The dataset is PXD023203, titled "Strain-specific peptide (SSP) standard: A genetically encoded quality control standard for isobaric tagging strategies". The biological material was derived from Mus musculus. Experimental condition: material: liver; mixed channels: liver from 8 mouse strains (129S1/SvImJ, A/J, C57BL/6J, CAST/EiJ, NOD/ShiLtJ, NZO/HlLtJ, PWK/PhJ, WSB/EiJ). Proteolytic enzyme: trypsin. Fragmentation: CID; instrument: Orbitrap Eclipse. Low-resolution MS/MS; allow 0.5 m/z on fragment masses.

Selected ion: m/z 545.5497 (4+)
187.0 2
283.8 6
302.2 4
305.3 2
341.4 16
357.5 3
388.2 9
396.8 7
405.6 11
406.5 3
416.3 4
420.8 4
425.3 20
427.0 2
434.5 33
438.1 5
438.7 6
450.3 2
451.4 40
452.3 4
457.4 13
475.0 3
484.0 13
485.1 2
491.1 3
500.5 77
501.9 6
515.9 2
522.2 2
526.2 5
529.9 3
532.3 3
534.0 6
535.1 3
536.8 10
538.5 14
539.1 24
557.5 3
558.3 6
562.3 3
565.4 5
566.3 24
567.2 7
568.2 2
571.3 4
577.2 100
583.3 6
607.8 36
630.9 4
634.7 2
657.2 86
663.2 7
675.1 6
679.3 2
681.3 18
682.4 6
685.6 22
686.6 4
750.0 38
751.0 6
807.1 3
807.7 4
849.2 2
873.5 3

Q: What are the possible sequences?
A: [TMTpro]-AHGHFLFVVGEDDK[TMTpro]
Conf.: confident, 99%

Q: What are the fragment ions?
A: y3++ 341.4, y4++ or b8+++ 405.6, y5++ 434.5, y1 451.4, y1 isotope 452.3, b10+++ 457.4, y6++ 484.0, b11+++ 500.5, y2 566.3, y2 isotope 567.2, b13+++ 577.2, b8++ 607.8, b9++ 657.2, y3 681.3, y3 isotope 682.4, b10++ 685.6, b11++ 750.0

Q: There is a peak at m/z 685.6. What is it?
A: m/z 685.6 is assigned as b10++, that is, the first 10 residues (AHGHFLFVVG), charge 2+.

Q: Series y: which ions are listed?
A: y1, y2, y3, y5 and y6.